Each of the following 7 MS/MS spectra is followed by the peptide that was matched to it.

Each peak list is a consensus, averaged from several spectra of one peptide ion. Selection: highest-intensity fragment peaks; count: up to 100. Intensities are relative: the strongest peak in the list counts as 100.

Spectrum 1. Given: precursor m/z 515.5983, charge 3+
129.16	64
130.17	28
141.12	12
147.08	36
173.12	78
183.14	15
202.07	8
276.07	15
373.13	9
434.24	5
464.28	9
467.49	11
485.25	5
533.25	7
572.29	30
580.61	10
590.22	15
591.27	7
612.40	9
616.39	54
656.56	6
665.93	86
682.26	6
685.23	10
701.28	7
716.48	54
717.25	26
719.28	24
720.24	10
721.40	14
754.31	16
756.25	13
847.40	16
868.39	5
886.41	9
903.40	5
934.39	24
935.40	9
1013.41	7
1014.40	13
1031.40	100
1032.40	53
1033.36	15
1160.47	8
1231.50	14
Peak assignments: {"y1": 147.08, "y2": 276.07, "y5": 590.22, "y6": 719.28, "y7": 847.40, "y8": 934.39, "y8 2+": 467.49, "y9": 1031.40, "y10": 1160.47, "y10 2+": 580.61, "y11": 1231.50, "y11 2+": 616.39, "y12 2+": 665.93, "y13 2+": 716.48, "y1-H2O": 129.16, "y6-H2O": 701.28, "y9-H2O": 1013.41, "y9-NH3": 1014.40, "y5 isotope": 591.27, "y6 isotope": 720.24, "y8 isotope": 935.40, "y9 isotope": 1032.40}
Shortlist:
1. LTVAEPSKEENAEK, probability 99%

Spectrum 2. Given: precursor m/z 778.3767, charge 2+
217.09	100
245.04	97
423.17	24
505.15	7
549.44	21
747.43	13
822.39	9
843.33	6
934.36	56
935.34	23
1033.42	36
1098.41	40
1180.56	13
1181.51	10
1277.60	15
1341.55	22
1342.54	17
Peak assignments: {"y3": 423.17, "y8": 934.36, "y9 2+": 549.44, "y11": 1341.55, "y4-NH3": 505.15, "y8 isotope": 935.34, "y11 isotope": 1342.54}
Shortlist:
1. LTPFYSTSHVM(+15.99)EK, probability 90%

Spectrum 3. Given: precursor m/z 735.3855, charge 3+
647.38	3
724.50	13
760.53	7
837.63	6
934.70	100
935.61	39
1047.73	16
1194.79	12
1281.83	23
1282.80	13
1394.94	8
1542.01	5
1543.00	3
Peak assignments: {"y6": 724.50, "y7": 837.63, "y8": 934.70, "y9": 1047.73, "y10": 1194.79, "y11": 1281.83, "y12": 1394.94, "y13": 1542.01, "y8 isotope": 935.61, "y11 isotope": 1282.80, "y13 isotope": 1543.00}
Shortlist:
1. MTTDDVFLSFLPLAHILDR, probability 99%

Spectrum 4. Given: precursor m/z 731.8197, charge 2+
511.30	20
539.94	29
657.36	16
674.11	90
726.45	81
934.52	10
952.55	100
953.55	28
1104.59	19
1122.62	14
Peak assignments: {"y6": 726.45, "y8": 952.55, "b4": 511.30, "y8-H2O": 934.52, "y10-H3PO4": 1122.62, "y8 isotope": 953.55}
Shortlist:
1. QNTS(+79.97)PEHTIEAR, probability 85%

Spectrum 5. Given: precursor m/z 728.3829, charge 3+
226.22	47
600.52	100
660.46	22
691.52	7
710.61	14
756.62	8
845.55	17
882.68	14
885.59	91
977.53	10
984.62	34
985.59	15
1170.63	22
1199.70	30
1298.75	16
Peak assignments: {"y10": 984.62, "y12": 1170.63, "y19 2+": 882.68, "b2": 226.22, "b8": 756.62, "b13": 1199.70, "y6 or b13 2+": 600.52, "y9 or b9": 885.59, "y14 or b14": 1298.75, "y10 isotope": 985.59}
Shortlist:
1. PKPPPPAAEGAGEVVEGPVAADK, probability 90%

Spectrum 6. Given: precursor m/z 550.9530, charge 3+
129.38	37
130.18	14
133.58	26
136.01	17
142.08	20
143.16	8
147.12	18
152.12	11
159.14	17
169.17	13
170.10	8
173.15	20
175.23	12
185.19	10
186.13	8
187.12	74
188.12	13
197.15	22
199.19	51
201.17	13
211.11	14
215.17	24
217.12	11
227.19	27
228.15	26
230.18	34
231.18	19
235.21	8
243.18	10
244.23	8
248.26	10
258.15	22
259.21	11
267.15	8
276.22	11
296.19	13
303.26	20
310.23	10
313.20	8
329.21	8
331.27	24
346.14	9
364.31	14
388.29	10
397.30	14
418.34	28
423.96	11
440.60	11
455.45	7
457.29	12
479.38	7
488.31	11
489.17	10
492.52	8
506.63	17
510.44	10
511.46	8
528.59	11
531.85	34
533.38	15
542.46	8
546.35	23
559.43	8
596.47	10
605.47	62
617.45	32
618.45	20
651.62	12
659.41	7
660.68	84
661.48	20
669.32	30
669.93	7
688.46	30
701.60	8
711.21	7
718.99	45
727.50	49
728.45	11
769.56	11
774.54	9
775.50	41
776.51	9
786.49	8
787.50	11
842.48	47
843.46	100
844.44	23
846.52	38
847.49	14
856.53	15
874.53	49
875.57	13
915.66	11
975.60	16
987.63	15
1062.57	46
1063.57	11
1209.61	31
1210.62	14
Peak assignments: {"y1": 147.12, "y2": 303.26, "y3": 418.34, "y4": 546.35, "y5": 617.45, "y6": 688.46, "y7": 775.50, "y7 2+": 388.29, "y8": 846.52, "y8 2+": 423.96, "y9": 975.60, "y9 2+": 488.31, "y10": 1062.57, "y10 2+": 531.85, "y11": 1209.61, "y11 2+": 605.47, "y12 2+": 669.32, "y13 2+": 718.99, "y14 2+": 769.56, "b2": 215.17, "y9-H2O 2+": 479.38, "b2-H2O": 197.15, "b6-NH3": 659.41, "b7-H2O": 787.50, "a2": 187.12, "y7 isotope": 776.51, "y8 isotope": 847.49, "y10 isotope": 1063.57, "y11 isotope": 1210.62}
Shortlist:
1. LTVQFSEASAAQDRK, probability 99%

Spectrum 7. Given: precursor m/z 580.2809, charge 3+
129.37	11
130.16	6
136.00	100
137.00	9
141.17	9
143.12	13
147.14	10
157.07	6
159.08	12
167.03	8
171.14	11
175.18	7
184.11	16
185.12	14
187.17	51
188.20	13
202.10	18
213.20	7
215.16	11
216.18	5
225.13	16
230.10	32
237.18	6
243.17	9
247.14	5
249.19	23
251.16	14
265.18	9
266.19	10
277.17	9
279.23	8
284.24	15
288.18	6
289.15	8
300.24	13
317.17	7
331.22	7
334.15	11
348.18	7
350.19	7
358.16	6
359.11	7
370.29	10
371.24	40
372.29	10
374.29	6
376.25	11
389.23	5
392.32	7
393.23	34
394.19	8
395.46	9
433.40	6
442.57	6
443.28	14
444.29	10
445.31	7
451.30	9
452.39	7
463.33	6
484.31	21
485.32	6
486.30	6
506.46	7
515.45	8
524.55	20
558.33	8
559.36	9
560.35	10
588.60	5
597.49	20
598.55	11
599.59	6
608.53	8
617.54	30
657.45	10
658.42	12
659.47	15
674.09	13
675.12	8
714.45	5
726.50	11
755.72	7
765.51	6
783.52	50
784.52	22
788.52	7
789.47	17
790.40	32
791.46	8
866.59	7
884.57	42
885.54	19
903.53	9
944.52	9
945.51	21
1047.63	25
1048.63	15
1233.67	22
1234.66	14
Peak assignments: {"y1": 147.14, "y2": 284.24, "y3": 371.24, "y4": 484.31, "y5": 597.49, "y6": 726.50, "y7": 783.52, "y7 2+": 392.32, "y8": 884.57, "y9": 1047.63, "y9 2+": 524.55, "y11": 1233.67, "y11 2+": 617.54, "y12 2+": 674.09, "b2": 230.10, "b3": 393.23, "y2-H2O": 266.19, "y7-H2O": 765.51, "y8-H2O": 866.59, "y9-H2O 2+": 515.45, "b2-NH3": 213.20, "a2": 202.10, "Y immonium": 136.00, "y3 isotope": 372.29, "b3 isotope": 394.19, "y4 isotope": 485.32, "y5 isotope": 598.55, "y7 isotope": 784.52, "y8 isotope": 885.54, "y9 isotope": 1048.63, "y11 isotope": 1234.66}
Shortlist:
1. NDYLGEYTGELISHK, probability 99%

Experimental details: The sample is from Zea mays. Ion dissociation was performed by HCD. The fragment scans are low resolution (about ±0.5 m/z).